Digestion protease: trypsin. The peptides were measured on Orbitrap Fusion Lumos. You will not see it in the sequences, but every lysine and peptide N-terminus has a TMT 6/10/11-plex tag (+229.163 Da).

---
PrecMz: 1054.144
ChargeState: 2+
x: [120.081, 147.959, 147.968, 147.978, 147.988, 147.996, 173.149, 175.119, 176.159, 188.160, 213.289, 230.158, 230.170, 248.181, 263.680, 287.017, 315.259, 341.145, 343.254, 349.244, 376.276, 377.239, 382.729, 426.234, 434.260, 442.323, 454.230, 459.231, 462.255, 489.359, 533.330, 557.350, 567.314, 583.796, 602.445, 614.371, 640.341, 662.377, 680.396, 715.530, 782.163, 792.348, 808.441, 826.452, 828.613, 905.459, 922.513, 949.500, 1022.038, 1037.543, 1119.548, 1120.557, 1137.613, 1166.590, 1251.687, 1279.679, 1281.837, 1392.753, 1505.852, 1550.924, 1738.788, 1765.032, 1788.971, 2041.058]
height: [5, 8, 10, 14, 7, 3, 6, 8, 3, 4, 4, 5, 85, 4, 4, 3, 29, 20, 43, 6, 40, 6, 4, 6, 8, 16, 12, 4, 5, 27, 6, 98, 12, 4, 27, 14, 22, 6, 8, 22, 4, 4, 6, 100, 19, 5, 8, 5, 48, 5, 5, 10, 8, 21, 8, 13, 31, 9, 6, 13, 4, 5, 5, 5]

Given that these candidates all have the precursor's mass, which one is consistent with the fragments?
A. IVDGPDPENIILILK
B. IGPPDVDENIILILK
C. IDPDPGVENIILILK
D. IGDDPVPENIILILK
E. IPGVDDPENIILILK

A. Counting the matched b and y ions gives 17 for A, 11 for B, 11 for C, 13 for D and 13 for E.

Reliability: confident
Peak identities:
* 230.170 = tag ion
* 315.259 = a1
* 341.145 = int(PEN)
* 343.254 = b1
* 376.276 = y1
* 442.323 = b2
* 454.230 = int(PENI)
* 489.359 = y2
* 557.350 = b3
* 567.314 = int(PENII)
* 602.445 = y3
* 614.371 = b4
* 680.396 = int(PENIIL)
* 715.530 = y4
* 808.441 = b6-18
* 826.452 = b6
* 828.613 = y5
* 1166.590 = b9
* 1251.687 = a10
* 1279.679 = b10
* 1281.837 = y9
* 1392.753 = b11
* 1505.852 = b12
* 1550.924 = y12
* 1765.032 = y14